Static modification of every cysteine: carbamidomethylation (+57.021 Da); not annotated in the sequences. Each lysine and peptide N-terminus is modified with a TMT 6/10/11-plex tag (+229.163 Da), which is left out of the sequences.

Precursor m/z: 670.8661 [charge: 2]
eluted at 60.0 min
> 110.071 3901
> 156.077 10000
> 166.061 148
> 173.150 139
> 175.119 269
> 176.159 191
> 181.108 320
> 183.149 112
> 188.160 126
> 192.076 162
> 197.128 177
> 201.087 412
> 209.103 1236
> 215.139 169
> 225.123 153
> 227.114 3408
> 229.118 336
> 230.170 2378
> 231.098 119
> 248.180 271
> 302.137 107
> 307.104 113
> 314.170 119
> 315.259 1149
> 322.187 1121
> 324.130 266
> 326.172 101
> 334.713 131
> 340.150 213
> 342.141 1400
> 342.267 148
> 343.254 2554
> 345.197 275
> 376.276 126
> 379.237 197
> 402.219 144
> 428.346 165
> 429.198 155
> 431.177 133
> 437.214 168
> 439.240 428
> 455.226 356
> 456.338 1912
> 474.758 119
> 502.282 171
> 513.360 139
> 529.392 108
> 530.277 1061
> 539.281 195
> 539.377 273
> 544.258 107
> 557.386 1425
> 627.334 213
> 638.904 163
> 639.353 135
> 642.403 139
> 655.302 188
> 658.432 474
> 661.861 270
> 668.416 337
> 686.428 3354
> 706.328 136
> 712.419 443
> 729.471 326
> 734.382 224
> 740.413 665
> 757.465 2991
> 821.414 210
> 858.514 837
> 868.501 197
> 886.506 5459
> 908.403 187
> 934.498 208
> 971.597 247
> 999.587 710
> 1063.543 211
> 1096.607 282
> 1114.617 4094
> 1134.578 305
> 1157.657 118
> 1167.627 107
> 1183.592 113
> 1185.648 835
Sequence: ILTEAEIDAH, 0.99
Theoretical neutral mass: 1339.7186 Da
Observed mass: 1339.718 Da
Order taken from the database: none
Explained peaks: {"y1+": 156.077, "y2+": 227.114, "y3+": 342.141, "y4+": 455.226, "y6+": 655.302, "b1+": 343.254, "b2+": 456.338, "b3+": 557.386, "b4+": 686.428, "b5+": 757.465, "b6+": 886.506, "b7+": 999.587, "b8+": 1114.617, "b9+": 1185.648, "y2-H2O+": 209.103, "y3-H2O+": 324.130, "y4-H2O+": 437.214, "b3-H2O+": 539.377, "b4-H2O+": 668.416, "b6-H2O+": 868.501, "b8-H2O+": 1096.607, "a1+": 315.259, "a2+": 428.346, "a3+": 529.392, "a4+": 658.432, "a5+": 729.471, "a6+": 858.514, "a7+": 971.597, "a9+": 1157.657, "prec-H2O++": 661.861, "int LT-H2O": 197.128, "int EA": 201.087, "int LT": 215.139, "int ID": 229.118, "int TE": 231.098, "int TEA": 302.137, "int AEI": 314.170, "int AEID": 429.198, "int TEAE": 431.177, "imm. H": 110.071, "intact tag": 230.170}

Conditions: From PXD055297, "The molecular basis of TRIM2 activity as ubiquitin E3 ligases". Species listed for the study: Homo sapiens and Mus musculus. Experimental condition: method: TMT isobaric labelling, high pH reversed-phase fractionation, nanoLC-MS/MS DDA; fraction: fraction 7. The proteins were cleaved with trypsin. Method used for fragmentation: HCD.